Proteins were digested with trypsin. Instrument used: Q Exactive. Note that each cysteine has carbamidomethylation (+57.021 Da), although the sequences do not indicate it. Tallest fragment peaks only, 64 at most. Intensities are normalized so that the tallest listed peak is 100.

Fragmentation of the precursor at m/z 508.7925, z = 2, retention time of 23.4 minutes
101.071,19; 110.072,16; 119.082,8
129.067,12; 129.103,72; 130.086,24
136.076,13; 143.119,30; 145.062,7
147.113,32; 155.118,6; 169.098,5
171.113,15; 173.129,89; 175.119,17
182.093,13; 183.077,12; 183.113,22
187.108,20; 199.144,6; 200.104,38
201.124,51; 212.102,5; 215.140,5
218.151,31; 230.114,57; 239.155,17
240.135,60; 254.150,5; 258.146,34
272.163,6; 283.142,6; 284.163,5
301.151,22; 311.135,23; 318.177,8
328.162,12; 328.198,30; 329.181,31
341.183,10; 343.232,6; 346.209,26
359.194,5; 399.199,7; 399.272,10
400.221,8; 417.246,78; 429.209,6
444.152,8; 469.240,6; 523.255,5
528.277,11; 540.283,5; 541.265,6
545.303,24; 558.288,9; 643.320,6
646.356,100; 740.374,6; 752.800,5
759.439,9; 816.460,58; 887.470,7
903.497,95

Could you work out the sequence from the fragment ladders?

For the precursor at m/z 508.7925 in charge state 2+, the neutral mass is 1015.570 Da.

y ladder, starting at 19.018 for water plus a proton, read from the C-terminus:
y1 147.113: +128.095 = K
y2 218.151: +71.038 = A
y3 346.209: +128.058 = Q
y4 417.246: +71.037 = A
y5 545.303: +128.057 = Q
y6 646.356: +101.053 = T
y7 759.439: +113.083 = L/I
y8 816.460: +57.021 = G
y9 903.497: +87.037 = S
From the final y ion to the whole peptide (MH+): 113.08 = L/I

b series, read from the N-terminus, starting from a proton (1.007):
b2 201.124: +200.117 = a gap consistent with L/I + S, or T + V
b3 258.146: +57.022 = G

Peptide matched to the spectrum: ISGLTQAQAK, computed mass 1015.566 Da. The ladders do not distinguish L from I.

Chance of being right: 0.99
Peak labels: 147.11 y1 | 218.15 y2 | 346.21 y3 | 417.25 y4 | 545.30 y5 | 646.36 y6 | 759.44 y7 | 816.46 y8 | 903.50 y9 | 201.12 b2 | 258.15 b3 | 129.10 y1-H2O | 130.09 y1-NH3 | 328.20 y3-H2O | 329.18 y3-NH3 | 400.22 y4-NH3 | 528.28 y5-NH3 | 183.11 b2-H2O | 240.14 b3-H2O | 173.13 a2 | 143.12 internal GL-CO | 145.06 internal SG | 171.11 internal GL | 200.10 internal QA | 212.10 internal TQ-H2O | 215.14 internal LT | 230.11 internal TQ | 254.15 internal GLT-H2O | 272.16 internal GLT | 283.14 internal TQA-H2O | 301.15 internal TQA | 328.16 internal QAQ | 359.19 internal SGLT | 399.20 internal QAQA | 429.21 internal TQAQ | 101.07 Imm-Q